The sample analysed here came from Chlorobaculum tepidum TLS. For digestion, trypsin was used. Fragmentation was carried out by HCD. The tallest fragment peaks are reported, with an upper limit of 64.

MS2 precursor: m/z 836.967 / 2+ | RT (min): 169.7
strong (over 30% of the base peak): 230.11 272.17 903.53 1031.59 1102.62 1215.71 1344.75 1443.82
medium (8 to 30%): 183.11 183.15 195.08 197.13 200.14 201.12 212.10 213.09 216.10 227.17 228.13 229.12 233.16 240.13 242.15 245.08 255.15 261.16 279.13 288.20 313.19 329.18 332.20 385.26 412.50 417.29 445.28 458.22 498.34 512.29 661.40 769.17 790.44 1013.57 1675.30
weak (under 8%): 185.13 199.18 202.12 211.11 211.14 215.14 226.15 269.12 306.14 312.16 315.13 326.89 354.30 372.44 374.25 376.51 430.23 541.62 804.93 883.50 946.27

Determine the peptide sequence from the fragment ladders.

With m/z 836.967 and charge 2+, the precursor has a neutral mass of 1671.919 Da.

y series, reading in from the C-terminus, initial value water plus a proton (19.018):
y2 272.17: +253.15 = a gap that may be P + R (this step gives no order)
y3 385.26: +113.09 = L/I
y4 498.34: +113.08 = L/I
y5 661.40: +163.06 = Y
y6 790.44: +129.04 = E
y7 903.53: +113.09 = L/I
y8 1031.59: +128.06 = Q
y9 1102.62: +71.03 = A
y10 1215.71: +113.09 = L/I
y11 1344.75: +129.04 = E
y12 1443.82: +99.07 = V
Spacing between the final y ion and MH+: 229.11 = a gap that may be Q + T (this step gives no order)

b series (read from the N-terminus; start 1.007, a proton):
b2 230.11: +229.10 = a gap that may be Q + T (this step gives no order)
b3 329.18: +99.07 = V
b4 458.22: +129.04 = E
b? 883.50: +425.28 = a stretch of undetermined residues

So far the sequence reads (229.10 Da)VELAQLEYLL(253.15 Da), with masses in place of the unread parts. Each L may be isoleucine.

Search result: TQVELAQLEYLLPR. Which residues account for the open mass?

TQ accounts for the 229.10 gap (calc. 229.106).
PR accounts for the 253.15 gap (calc. 253.154).
Its calculated mass is 1671.920 Da, and the precursor gives 1671.919.

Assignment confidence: high, 99%
Fragment annotation: y2 = 272.17 | y3 = 385.26 | y4 = 498.34 | y5 = 661.40 | y6 = 790.44 | y7 = 903.53 | y8 = 1031.59 | y9 = 1102.62 | y10 = 1215.71 | y11 = 1344.75 | y12 = 1443.82 | b2 = 230.11 | b3 = 329.18 | b4 = 458.22 | b8 = 883.50 | y2-NH3 = 255.15 | y8-H2O = 1013.57 | b2-H2O = 212.10 | b2-NH3 = 213.09 | b3-NH3 = 312.16 | a2 = 202.12 | a4 = 430.23 | internal-LP-CO = 183.15 | internal-LA = 185.13 | internal-LL-CO = 199.18 | internal-QV-CO = 200.14 | internal-VE-CO = 201.12 | internal-VE-H2O = 211.11 | internal-LP = 211.14 | internal-LL = 227.17 | internal-QV = 228.13 | internal-VE = 229.12 | internal-QL = 242.15 | internal-LAQ = 313.19